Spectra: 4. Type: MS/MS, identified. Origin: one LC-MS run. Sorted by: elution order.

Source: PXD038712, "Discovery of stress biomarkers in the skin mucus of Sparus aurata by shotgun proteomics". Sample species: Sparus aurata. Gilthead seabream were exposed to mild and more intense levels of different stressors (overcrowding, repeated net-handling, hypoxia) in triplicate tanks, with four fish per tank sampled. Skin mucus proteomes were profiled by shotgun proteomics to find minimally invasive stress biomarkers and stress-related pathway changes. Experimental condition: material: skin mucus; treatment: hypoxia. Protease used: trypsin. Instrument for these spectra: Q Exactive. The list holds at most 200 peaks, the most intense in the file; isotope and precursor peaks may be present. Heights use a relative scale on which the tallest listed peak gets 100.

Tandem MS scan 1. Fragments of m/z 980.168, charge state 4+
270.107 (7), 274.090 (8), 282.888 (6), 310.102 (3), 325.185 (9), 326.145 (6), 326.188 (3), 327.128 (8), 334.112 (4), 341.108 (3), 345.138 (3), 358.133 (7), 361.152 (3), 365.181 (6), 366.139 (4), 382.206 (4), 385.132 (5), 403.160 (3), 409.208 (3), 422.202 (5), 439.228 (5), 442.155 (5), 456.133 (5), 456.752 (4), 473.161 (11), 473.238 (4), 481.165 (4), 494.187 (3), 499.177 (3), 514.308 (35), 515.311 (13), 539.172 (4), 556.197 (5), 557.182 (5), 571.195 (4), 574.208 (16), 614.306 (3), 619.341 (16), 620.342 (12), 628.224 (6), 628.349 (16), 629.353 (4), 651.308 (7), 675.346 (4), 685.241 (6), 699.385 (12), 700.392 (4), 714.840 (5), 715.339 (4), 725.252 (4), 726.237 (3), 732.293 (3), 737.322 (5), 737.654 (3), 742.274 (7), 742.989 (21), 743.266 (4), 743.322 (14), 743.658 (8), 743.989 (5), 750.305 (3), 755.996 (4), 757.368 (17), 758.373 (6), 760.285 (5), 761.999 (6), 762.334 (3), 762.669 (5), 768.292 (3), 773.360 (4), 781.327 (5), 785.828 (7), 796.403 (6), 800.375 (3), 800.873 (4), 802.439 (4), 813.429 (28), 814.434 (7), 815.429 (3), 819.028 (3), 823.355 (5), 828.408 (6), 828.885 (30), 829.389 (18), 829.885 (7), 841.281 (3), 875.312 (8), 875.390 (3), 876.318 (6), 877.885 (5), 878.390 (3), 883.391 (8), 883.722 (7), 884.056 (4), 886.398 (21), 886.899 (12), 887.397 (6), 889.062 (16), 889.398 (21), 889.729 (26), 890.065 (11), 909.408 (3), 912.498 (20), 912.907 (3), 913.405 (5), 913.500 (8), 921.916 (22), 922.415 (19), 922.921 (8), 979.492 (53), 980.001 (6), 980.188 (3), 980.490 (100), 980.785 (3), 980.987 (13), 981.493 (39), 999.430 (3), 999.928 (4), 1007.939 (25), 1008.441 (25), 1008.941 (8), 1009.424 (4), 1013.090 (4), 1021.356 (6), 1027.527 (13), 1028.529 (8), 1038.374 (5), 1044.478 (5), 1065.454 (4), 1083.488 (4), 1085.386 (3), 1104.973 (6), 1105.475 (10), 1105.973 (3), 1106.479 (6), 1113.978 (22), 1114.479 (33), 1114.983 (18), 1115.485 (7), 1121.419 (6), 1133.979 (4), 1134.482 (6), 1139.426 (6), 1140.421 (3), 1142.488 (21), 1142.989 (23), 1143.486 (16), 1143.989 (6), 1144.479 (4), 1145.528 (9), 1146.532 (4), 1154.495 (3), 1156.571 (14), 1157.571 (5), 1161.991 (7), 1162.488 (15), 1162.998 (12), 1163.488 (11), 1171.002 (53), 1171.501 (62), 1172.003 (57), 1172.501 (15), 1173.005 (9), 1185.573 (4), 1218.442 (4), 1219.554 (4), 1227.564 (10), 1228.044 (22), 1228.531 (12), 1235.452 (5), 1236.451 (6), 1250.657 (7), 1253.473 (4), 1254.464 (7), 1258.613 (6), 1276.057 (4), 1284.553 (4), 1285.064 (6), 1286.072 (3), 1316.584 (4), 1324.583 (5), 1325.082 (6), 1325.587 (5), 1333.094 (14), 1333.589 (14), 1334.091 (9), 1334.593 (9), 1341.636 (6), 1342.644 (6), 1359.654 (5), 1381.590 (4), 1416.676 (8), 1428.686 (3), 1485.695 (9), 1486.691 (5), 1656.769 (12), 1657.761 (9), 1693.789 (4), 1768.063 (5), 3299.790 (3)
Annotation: 514.308 -> y4 | 628.349 -> y5 | 699.385 -> y6 | 813.429 -> y7 | 912.498 -> y8 | 456.752 -> y8^2+ | 1027.527 -> y9 | 1156.571 -> y10 | 614.306 -> y11^2+ | 1341.636 -> y12 | 1428.686 -> y13 | 714.840 -> y13^2+ | 1485.695 -> y14 | 800.375 -> y15^2+ | 1656.769 -> y16 | 828.885 -> y16^2+ | 886.398 -> y17^2+ | 921.916 -> y18^2+ | 1007.939 -> y20^2+ | 1065.454 -> y21^2+ | 1113.978 -> y22^2+ | 742.989 -> y22^3+ | 1142.488 -> y23^2+ | 761.999 -> y23^3+ | 1171.002 -> y24^2+ | 1284.553 -> y26^2+ | 1333.094 -> y27^2+ | 889.062 -> y27^3+ | 358.133 -> b3 | 473.161 -> b4 | 574.208 -> b5 | 760.285 -> b6 | 875.312 -> b7 | 1038.374 -> b8 | 1139.426 -> b9 | 1253.473 -> b10 | 796.403 -> y7-NH3 | 877.885 -> y17-NH3^2+ | 912.907 -> y18-H2O^2+ | 913.405 -> y18-NH3^2+ | 999.430 -> y20-NH3^2+ | 1104.973 -> y22-H2O^2+ | 1105.475 -> y22-NH3^2+ | 1133.979 -> y23-NH3^2+ | 1161.991 -> y24-H2O^2+ | 1162.488 -> y24-NH3^2+ | 1276.057 -> y26-NH3^2+ | 1324.583 -> y27-NH3^2+ | 1381.590 -> y28-NH3^2+ | 341.108 -> b3-NH3 | 456.133 -> b4-NH3 | 556.197 -> b5-H2O | 557.182 -> b5-NH3 | 742.274 -> b6-H2O | 743.266 -> b6-NH3 | 1021.356 -> b8-NH3 | 1121.419 -> b9-H2O | 1235.452 -> b10-H2O | 1236.451 -> b10-NH3 | 732.293 -> a6 | 270.107 -> int GPD | 325.185 -> int PNL | 326.145 -> int NPN | 327.128 -> int GGPD | 345.138 -> int QDT | 382.206 -> int PNLG | 385.132 -> int PDGD | 403.160 -> int DTW | 439.228 -> int NPNL | 494.187 -> int DYTN | 571.195 -> int PDGDAD | 326.188 -> int PNL iso1 | 515.311 -> y4 iso1 | 629.353 -> y5 iso1 | 700.392 -> y6 iso1 | 715.339 -> y13^2+ iso1 | 743.322 -> y22^3+ iso1 | 743.658 -> y22^3+ iso2 | 743.989 -> y22^3+ iso3 | 762.334 -> y23^3+ iso1 | 762.669 -> y23^3+ iso2 | 800.873 -> y15^2+ iso1 | 814.434 -> y7 iso1 | 829.389 -> y16^2+ iso1 | 829.885 -> y16^2+ iso2 | 876.318 -> b7 iso1 | 878.390 -> y17-NH3^2+ iso1 | 886.899 -> y17^2+ iso1 | 887.397 -> y17^2+ iso2 | 889.398 -> y27^3+ iso1 | 889.729 -> y27^3+ iso2 | 890.065 -> y27^3+ iso3 | 913.500 -> y8 iso1 | 922.415 -> y18^2+ iso1 | 922.921 -> y18^2+ iso2 | 999.928 -> y20-NH3^2+ iso1 | 1008.441 -> y20^2+ iso1 | 1008.941 -> y20^2+ iso2 | 1028.529 -> y9 iso1 | 1105.973 -> y22-NH3^2+ iso1 | 1106.479 -> y22-NH3^2+ iso2 | 1114.479 -> y22^2+ iso1 | 1114.983 -> y22^2+ iso2 | 1115.485 -> y22^2+ iso3 | 1134.482 -> y23-NH3^2+ iso1 | 1140.421 -> b9 iso1 | 1142.989 -> y23^2+ iso1 | 1143.486 -> y23^2+ iso2 | 1143.989 -> y23^2+ iso3 | 1157.571 -> y10 iso1 | 1162.998 -> y24-NH3^2+ iso1 | 1171.501 -> y24^2+ iso1 | 1172.003 -> y24^2+ iso2 | 1172.501 -> y24^2+ iso3 | 1285.064 -> y26^2+ iso1 | 1325.082 -> y27-NH3^2+ iso1 | 1325.587 -> y27-NH3^2+ iso2 | 1333.589 -> y27^2+ iso1 | 1334.091 -> y27^2+ iso2 | 1334.593 -> y27^2+ iso3 | 1342.644 -> y12 iso1 | 1486.691 -> y14 iso1 | 1657.761 -> y16 iso1
Best candidate: NDQDTWDYTNPNLGGPDGDADGNGSNAEDVNANPNKR (99%)
Monoisotopic mass: 3916.6393 Da
Bond coverage: 29 of 36
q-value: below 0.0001
Organism: Sparus aurata

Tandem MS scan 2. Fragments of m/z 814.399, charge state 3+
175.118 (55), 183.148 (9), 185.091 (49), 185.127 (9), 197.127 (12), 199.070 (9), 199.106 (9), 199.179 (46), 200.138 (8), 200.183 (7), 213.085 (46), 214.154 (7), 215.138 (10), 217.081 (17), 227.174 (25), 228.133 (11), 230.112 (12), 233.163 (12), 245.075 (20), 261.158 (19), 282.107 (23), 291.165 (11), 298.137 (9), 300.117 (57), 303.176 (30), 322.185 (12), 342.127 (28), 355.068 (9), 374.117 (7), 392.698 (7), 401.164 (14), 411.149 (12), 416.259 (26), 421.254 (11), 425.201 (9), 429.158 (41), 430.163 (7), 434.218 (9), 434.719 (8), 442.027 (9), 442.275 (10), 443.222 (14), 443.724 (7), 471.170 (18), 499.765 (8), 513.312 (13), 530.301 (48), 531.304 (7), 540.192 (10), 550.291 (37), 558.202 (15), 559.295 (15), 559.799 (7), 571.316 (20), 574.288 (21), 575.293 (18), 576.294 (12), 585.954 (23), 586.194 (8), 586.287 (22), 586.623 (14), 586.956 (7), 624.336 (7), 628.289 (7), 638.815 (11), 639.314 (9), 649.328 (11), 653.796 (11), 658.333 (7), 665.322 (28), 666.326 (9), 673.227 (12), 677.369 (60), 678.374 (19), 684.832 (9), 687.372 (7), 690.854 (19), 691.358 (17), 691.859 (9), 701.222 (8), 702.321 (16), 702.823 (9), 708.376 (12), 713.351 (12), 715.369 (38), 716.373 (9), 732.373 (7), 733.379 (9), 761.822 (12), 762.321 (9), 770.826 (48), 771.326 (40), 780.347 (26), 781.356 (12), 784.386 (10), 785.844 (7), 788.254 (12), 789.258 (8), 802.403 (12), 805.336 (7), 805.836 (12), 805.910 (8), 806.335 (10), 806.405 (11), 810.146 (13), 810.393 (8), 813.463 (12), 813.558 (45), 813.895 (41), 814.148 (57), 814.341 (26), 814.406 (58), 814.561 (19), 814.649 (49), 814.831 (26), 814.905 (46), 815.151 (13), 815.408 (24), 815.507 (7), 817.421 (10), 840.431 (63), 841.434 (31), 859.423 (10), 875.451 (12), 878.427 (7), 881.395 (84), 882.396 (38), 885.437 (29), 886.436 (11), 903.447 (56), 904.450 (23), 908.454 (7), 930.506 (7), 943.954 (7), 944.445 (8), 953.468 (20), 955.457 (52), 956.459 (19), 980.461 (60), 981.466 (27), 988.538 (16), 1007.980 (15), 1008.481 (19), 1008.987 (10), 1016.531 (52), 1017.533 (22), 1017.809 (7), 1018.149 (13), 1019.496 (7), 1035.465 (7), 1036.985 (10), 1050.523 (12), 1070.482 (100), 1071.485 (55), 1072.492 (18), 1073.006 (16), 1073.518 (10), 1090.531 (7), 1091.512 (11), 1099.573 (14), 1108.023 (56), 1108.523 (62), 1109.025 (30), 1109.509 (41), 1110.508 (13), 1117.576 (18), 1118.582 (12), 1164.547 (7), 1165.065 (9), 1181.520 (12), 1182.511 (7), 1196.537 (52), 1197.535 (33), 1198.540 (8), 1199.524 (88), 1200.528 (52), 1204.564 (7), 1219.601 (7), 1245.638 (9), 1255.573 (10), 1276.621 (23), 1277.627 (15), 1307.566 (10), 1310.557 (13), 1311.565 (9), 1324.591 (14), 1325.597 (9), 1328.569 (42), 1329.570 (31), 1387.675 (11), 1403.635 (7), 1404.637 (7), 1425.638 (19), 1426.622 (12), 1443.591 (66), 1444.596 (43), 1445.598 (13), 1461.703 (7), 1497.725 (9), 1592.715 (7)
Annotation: 175.118 -> y1 | 322.185 -> y2 | 421.254 -> y3 | 550.291 -> y4 | 665.322 -> y5 | 780.347 -> y6 | 881.395 -> y7 | 980.461 -> y8 | 1109.509 -> y9 | 1196.537 -> y10 | 1324.591 -> y11 | 1425.638 -> y12 | 442.275 -> b4 | 513.312 -> b5 | 715.369 -> b7 | 802.403 -> b8 | 903.447 -> b9 | 1016.531 -> b10 | 1117.576 -> b11 | 559.295 -> b11^2+ | 1245.638 -> b12 | 1461.703 -> b14 | 1307.566 -> y11-NH3 | 653.796 -> y11-H2O^2+ | 784.386 -> b8-H2O | 392.698 -> b8-H2O^2+ | 885.437 -> b9-H2O | 443.222 -> b9-H2O^2+ | 499.765 -> b10-H2O^2+ | 1099.573 -> b11-H2O | 687.372 -> a7 | 875.451 -> a9 | 988.538 -> a10 | 443.724 -> b9-H2O^2+ iso1 | 559.799 -> b11^2+ iso1 | 666.326 -> y5 iso1 | 716.373 -> b7 iso1 | 781.356 -> y6 iso1 | 882.396 -> y7 iso1 | 886.436 -> b9-H2O iso1 | 904.450 -> b9 iso1 | 981.466 -> y8 iso1 | 1017.533 -> b10 iso1 | 1110.508 -> y9 iso1 | 1118.582 -> b11 iso1 | 1197.535 -> y10 iso1 | 1198.540 -> y10 iso2 | 1325.597 -> y11 iso1
Best candidate: RVSVASDSTLTQSEVTDDEVFR (99%)
Monoisotopic mass: 2440.1718 Da
Bond coverage: 17 of 21
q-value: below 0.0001
Organism: Sparus aurata

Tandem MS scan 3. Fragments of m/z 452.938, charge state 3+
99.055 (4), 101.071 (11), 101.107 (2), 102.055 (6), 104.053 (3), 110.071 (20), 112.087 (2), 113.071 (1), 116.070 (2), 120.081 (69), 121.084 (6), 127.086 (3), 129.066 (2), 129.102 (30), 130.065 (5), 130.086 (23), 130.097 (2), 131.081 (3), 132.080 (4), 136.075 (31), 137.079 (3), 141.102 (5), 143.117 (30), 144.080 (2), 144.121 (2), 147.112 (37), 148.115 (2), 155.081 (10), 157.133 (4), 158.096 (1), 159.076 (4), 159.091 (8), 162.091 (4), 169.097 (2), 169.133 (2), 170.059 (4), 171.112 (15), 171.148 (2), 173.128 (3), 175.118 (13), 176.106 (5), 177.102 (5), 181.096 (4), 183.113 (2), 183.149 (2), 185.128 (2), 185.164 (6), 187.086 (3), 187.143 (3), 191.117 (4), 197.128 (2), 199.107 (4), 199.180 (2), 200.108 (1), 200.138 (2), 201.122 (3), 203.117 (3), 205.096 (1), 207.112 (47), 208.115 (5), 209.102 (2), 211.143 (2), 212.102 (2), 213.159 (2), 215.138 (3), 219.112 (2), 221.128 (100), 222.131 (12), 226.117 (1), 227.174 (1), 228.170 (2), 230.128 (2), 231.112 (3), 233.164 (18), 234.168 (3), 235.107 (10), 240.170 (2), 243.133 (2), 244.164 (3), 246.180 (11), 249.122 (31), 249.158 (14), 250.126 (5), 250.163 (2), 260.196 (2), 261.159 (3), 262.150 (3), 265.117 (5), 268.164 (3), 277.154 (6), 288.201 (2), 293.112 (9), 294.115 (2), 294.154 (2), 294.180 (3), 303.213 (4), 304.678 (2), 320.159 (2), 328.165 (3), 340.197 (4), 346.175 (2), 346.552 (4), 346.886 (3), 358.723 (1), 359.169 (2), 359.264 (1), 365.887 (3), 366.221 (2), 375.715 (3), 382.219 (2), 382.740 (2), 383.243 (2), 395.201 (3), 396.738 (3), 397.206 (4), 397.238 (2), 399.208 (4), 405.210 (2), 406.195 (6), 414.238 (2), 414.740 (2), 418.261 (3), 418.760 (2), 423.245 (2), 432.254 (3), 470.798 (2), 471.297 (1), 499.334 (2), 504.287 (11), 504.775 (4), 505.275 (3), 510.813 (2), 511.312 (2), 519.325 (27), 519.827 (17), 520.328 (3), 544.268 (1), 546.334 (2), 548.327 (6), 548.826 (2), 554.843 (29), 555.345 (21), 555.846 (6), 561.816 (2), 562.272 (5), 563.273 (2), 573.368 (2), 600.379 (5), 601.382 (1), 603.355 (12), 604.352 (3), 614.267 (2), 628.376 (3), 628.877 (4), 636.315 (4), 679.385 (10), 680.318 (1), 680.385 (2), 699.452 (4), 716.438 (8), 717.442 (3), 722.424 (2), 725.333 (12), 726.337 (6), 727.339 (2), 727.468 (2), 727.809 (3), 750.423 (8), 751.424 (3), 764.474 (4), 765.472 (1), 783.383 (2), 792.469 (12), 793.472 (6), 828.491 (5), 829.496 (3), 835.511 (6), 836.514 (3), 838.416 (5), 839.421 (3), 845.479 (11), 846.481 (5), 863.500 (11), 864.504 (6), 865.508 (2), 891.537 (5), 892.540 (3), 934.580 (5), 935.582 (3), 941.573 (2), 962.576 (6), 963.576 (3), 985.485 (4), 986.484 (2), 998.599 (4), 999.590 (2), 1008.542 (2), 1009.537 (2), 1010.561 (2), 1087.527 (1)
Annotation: 147.112 -> y1 | 246.180 -> y2 | 359.264 -> y3 | 727.468 -> y7 | 470.798 -> y9^2+ | 519.325 -> y10^2+ | 346.552 -> y10^3+ | 554.843 -> y11^2+ | 628.376 -> y12^2+ | 249.122 -> b2 | 320.159 -> b3 | 129.102 -> y1-H2O | 130.086 -> y1-NH3 | 228.170 -> y2-H2O | 510.813 -> y10-NH3^2+ | 546.334 -> y11-NH3^2+ | 231.112 -> b2-H2O | 221.128 -> a2 | 226.117 -> int APG | 382.219 -> int APGR | 101.107 -> K immonium | 112.087 -> R-NH3 immonium | 120.081 -> F immonium | 121.084 -> F immonium iso1 | 148.115 -> y1 iso1 | 222.131 -> a2 iso1 | 250.126 -> b2 iso1 | 346.886 -> y10^3+ iso1 | 471.297 -> y9^2+ iso1 | 511.312 -> y10-NH3^2+ iso1 | 519.827 -> y10^2+ iso1 | 520.328 -> y10^2+ iso2 | 555.345 -> y11^2+ iso1 | 555.846 -> y11^2+ iso2 | 628.877 -> y12^2+ iso1
Best candidate: TFAPGRPLSALVK (90%)
Monoisotopic mass: 1355.7925 Da
Bond coverage: 8 of 12
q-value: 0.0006
Organism: Sparus aurata

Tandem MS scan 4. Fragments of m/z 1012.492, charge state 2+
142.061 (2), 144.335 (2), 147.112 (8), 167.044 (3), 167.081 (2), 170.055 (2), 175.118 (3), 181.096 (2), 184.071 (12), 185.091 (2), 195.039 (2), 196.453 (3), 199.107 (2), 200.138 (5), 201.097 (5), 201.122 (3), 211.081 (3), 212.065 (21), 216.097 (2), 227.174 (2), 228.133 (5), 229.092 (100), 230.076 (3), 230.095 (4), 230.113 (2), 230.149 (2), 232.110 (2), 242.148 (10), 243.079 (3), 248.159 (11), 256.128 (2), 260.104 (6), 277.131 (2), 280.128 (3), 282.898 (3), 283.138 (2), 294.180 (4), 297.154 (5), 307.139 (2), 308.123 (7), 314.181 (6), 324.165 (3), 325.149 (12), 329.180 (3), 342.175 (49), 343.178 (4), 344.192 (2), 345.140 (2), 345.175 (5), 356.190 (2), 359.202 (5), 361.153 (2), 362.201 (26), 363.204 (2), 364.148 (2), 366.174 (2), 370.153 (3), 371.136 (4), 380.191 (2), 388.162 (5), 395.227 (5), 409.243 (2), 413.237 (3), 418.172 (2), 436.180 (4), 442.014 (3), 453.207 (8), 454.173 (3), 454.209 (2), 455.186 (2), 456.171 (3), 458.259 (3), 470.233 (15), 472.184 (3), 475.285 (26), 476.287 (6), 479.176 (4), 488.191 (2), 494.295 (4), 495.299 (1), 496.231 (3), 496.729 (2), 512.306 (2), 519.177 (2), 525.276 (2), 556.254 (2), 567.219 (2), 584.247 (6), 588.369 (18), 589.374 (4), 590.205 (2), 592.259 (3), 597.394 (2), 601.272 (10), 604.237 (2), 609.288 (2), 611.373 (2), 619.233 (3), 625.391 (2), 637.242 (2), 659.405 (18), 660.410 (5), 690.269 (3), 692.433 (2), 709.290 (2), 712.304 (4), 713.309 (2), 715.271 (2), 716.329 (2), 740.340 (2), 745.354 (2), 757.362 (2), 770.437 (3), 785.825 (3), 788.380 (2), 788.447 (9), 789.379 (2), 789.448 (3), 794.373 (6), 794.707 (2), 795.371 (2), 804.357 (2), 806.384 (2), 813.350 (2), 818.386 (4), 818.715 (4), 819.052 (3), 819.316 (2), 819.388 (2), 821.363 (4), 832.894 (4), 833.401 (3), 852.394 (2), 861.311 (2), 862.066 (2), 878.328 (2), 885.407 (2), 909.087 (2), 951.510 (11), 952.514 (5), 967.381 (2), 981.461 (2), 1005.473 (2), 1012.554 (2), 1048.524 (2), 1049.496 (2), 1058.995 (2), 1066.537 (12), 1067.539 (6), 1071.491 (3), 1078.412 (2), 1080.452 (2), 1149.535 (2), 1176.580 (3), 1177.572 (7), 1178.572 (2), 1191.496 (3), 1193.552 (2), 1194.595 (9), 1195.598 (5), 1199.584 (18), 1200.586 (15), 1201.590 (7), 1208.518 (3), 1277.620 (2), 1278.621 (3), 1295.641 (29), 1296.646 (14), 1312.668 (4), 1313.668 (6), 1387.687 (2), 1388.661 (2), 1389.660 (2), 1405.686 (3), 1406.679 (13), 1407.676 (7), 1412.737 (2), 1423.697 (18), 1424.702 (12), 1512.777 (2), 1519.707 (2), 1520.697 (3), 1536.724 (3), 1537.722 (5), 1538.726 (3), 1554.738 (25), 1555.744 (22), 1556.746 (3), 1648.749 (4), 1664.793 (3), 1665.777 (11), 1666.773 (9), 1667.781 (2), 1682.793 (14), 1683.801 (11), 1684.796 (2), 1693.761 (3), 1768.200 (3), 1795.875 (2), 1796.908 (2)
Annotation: 147.112 -> y1 | 248.159 -> y2 | 362.201 -> y3 | 475.285 -> y4 | 588.369 -> y5 | 659.405 -> y6 | 788.447 -> y7 | 951.510 -> y8 | 1066.537 -> y9 | 1194.595 -> y10 | 1295.641 -> y11 | 1423.697 -> y12 | 1554.738 -> y13 | 1682.793 -> y14 | 1795.875 -> y15 | 229.092 -> b2 | 342.175 -> b3 | 470.233 -> b4 | 601.272 -> b5 | 230.149 -> y2-H2O | 344.192 -> y3-H2O | 345.175 -> y3-NH3 | 458.259 -> y4-NH3 | 770.437 -> y7-H2O | 1048.524 -> y9-H2O | 1176.580 -> y10-H2O | 1177.572 -> y10-NH3 | 1277.620 -> y11-H2O | 1278.621 -> y11-NH3 | 1405.686 -> y12-H2O | 1406.679 -> y12-NH3 | 1536.724 -> y13-H2O | 1537.722 -> y13-NH3 | 1664.793 -> y14-H2O | 1665.777 -> y14-NH3 | 832.894 -> y14-H2O^2+ | 211.081 -> b2-H2O | 212.065 -> b2-NH3 | 324.165 -> b3-H2O | 325.149 -> b3-NH3 | 453.207 -> b4-NH3 | 584.247 -> b5-NH3 | 712.304 -> b6-NH3 | 813.350 -> b7-NH3 | 201.097 -> a2 | 314.181 -> a3 | 200.138 -> int NI-CO | 216.097 -> int NT | 227.174 -> int LL | 228.133 -> int NI | 230.113 -> int QT | 232.110 -> int QM-CO | 242.148 -> int IQ | 260.104 -> int QM | 329.180 -> int LNT | 345.140 -> int TQD | 356.190 -> int NIQ | 361.153 -> int MQT | 364.148 -> int YEA | 388.162 -> int QMQ | 479.176 -> int DYEA | 230.095 -> b2 iso1 | 343.178 -> b3 iso1 | 363.204 -> y3 iso1 | 454.209 -> b4-NH3 iso1 | 476.287 -> y4 iso1 | 589.374 -> y5 iso1 | 660.410 -> y6 iso1 | 713.309 -> b6-NH3 iso1 | 789.448 -> y7 iso1 | 833.401 -> y14-H2O^2+ iso1 | 952.514 -> y8 iso1 | 1067.539 -> y9 iso1 | 1178.572 -> y10-NH3 iso1 | 1195.598 -> y10 iso1 | 1296.646 -> y11 iso1 | 1407.676 -> y12-NH3 iso1 | 1424.702 -> y12 iso1 | 1538.726 -> y13-NH3 iso1 | 1555.744 -> y13 iso1 | 1556.746 -> y13 iso2 | 1666.773 -> y14-NH3 iso1 | 1667.781 -> y14-NH3 iso2 | 1683.801 -> y14 iso1 | 1684.796 -> y14 iso2
Best candidate: NNIQMQTQDYEALLNTK (99%)
Monoisotopic mass: 2022.9681 Da
Bond coverage: 15 of 16
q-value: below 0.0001
Organism: Sparus aurata